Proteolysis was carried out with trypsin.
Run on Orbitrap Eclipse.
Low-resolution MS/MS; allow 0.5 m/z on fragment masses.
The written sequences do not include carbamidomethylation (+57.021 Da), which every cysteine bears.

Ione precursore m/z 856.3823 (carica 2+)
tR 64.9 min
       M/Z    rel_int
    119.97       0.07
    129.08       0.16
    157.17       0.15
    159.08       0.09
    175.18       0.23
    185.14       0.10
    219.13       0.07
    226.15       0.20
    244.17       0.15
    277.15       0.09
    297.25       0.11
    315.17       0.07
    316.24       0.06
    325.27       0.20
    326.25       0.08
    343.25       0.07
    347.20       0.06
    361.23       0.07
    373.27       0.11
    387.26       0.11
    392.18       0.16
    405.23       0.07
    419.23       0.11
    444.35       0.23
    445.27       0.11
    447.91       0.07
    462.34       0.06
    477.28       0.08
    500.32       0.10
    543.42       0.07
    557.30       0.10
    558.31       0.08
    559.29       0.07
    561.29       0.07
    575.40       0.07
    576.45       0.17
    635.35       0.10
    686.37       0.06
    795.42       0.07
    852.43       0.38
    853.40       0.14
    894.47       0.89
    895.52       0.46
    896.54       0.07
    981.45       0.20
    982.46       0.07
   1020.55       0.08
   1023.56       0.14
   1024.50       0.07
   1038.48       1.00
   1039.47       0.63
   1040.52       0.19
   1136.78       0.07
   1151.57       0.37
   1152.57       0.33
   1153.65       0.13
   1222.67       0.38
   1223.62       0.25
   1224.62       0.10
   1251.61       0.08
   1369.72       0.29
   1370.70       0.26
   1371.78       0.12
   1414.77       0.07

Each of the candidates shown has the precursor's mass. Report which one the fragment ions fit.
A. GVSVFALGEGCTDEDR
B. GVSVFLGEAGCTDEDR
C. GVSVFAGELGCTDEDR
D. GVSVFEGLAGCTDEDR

A (GVSVFALGEGCTDEDR).

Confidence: secure, 99%
Fragment assignments:
1038.48	y9
1039.47	y9 isotope
852.43	y7
1222.67	y11
1151.57	y10
1152.57	y10 isotope
1369.72	y12
1370.70	y12 isotope
1223.62	y11 isotope
175.18	y1
981.45	y8
226.15	b3-H2O
325.27	b4-H2O
576.45	y10++
129.08	a2
157.17	b2
244.17	b3
853.40	y7 isotope
419.23	y3
635.35	y5
1020.55	y9-H2O
982.46	y8 isotope
343.25	b4
561.29	b6
795.42	y6
315.17	a4
543.42	b6-H2O
462.34	a5